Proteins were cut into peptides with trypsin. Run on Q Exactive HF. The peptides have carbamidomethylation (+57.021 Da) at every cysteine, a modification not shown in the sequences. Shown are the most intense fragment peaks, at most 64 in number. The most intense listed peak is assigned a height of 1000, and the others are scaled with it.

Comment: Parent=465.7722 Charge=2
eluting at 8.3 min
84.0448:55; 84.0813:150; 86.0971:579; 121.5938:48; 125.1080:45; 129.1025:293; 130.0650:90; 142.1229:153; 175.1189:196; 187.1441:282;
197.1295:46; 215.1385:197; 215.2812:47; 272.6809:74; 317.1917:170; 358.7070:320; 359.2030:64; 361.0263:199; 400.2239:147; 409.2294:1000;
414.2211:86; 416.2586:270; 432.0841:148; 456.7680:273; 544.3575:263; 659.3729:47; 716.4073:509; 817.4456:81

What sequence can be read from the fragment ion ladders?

Precursor record: m/z 465.7722 | charge 2+ | neutral mass 929.530 Da.

We read the y series from the C-terminus, starting from water plus a proton (19.018):
y1 175.1189: +156.1011 = R
y3 317.1917: +142.0728 = a gap consistent with A + A
y4 416.2586: +99.0669 = V
y5 544.3575: +128.0989 = K
y6 659.3729: +115.0154 = D
y7 716.4073: +57.0344 = G
y8 817.4456: +101.0383 = T
Last y ion to whole peptide (MH+): 113.09 = L/I

What the steps support is LTGDKV<142.0728>R; they leave the rest open. Any L could be I.

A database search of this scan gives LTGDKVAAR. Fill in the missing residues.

- AA: calculated 142.074, observed 142.0728
Calculated mass 929.529 Da; observed 929.530 Da.

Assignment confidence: 99%
Annotation: 84.0813: imm(K-17); 86.0971: imm(L/I); 175.1189: y1; 187.1441: a2; 197.1295: b2-18; 215.1385: b2; 272.6809: y5^2+; 317.1917: y3; 358.7070: y7^2+; 400.2239: y8-18^2+; 409.2294: y8^2+; 416.2586: y4; 456.7680: precursor-18^2+; 544.3575: y5; 659.3729: y6; 716.4073: y7; 817.4456: y8